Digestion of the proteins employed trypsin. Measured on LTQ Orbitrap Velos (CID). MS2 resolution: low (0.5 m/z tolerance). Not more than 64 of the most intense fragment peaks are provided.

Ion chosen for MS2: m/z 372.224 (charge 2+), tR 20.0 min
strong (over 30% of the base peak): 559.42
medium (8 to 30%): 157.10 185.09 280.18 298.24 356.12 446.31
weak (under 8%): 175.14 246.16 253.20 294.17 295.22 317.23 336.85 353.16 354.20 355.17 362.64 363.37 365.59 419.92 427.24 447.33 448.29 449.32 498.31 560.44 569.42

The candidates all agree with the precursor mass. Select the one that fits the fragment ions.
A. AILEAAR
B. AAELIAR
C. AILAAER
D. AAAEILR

Candidate A. Ion types: b and y; matched: 12 for A, 5 for B, 8 for C and 3 for D.

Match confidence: 0.98
Labelled peaks:
y1-H2O or a2: 157.10
b2: 185.09
y2: 246.16
b3-H2O: 280.18
b3: 298.24
y3: 317.23
prec-H2O(2+): 363.37
b4: 427.24
y4: 446.31
y4 iso1: 447.33
y5: 559.42
y5 iso1: 560.44